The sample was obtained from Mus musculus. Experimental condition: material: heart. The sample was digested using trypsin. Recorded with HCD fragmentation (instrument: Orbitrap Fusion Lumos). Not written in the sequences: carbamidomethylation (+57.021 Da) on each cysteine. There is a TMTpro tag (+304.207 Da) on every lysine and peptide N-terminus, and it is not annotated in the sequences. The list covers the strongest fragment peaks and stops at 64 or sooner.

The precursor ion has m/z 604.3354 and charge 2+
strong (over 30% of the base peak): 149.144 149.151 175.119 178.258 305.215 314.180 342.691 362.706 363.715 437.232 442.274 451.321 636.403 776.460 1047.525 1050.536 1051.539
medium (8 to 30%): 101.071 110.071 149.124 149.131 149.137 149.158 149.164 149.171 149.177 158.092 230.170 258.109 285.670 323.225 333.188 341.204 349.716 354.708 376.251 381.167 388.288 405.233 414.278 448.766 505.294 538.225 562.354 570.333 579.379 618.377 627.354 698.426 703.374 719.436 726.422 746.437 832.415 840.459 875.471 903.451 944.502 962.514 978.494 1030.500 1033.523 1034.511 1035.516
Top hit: AELQESAR
Match probability: 0.90
Modifications: only the fixed ones
Molecular formula: C44[13C]7H87N13[15N]2O18
Precursor mass error: +2.8 ppm
Backbone bonds with an ion: 7 of 7
Protein match: Apolipoprotein A-I (Apoa1, Q00623)
Position in protein: 147-154
Taxon: Mus musculus
Peptide ends: one end was not made by the enzyme
Residues the ladder does not order: none
Annotation:
101.07 immonium Q
158.09 y1-NH3
175.12 y1
305.22 whole tag
333.19 y3
376.25 b1
505.29 b2
618.38 b3
703.37 y6
746.44 b4
832.42 y7
875.47 b5
944.50 b6-H2O
962.51 b6